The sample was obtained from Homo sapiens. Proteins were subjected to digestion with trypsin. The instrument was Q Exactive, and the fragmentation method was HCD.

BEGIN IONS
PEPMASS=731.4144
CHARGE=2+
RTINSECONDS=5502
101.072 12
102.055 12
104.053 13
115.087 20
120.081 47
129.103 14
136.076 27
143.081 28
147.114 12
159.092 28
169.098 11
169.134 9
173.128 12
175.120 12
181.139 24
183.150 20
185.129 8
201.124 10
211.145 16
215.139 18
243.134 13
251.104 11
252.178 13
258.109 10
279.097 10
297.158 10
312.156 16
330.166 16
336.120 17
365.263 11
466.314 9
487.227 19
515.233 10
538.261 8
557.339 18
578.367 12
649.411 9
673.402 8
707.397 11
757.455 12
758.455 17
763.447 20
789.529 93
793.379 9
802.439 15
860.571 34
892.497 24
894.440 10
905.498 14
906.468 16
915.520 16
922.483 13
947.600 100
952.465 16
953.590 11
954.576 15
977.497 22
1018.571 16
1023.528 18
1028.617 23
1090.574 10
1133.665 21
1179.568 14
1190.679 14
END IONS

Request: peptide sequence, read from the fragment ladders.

The neutral mass of the precursor (m/z 731.4144, 2+) is 1460.814 Da.

The y series goes from the C-terminus, and its starting value is water plus a proton (19.018):
y1 181.139: +162.121 = R(+6.02)
y2 252.178: +71.039 = A
y3 365.263: +113.085 = L/I
y4 466.314: +101.051 = T
y 789.529: +323.215 = an unassigned stretch
y 860.571: +71.042 = A
y 947.600: +87.029 = S
y 1133.665: +186.065 = W
y 1190.679: +57.014 = G
From the final y ion to the whole peptide (MH+): 271.14 = a gap that fits D + R (order open)

Stepping through the b ions from the N-terminus, beginning from a proton (1.007):
b2 143.081: +142.074 = a gap consistent with A + A
b 515.233: +372.152 = a gap consistent with W + W

From b 143.081, y 1190.679 and the neutral mass: 129.07 = E

Combined: [142.074 Da]EGWSA[323.215 Da]TLAR[Label:13C(6)]. These steps give only the mass of each gap. L = Leu or Ile.

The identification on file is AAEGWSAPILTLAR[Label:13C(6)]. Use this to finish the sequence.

Gap 142.074 -> AA (142.074)
Gap 323.215 -> PIL (323.221)
The peptide's calculated mass is 1460.808 Da.

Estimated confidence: firm, 99%
Peak annotations: 947.600 y9, 789.529 y7, 860.571 y8, 143.081 b2, 159.092 imm(W), 181.139 y1, 1133.665 y10, 115.087 a2, 487.227 a5, 1190.679 y11, 252.178 y2, 102.055 imm(E), 365.263 y3, 258.109 int(AEG), 515.233 b5, 466.314 y4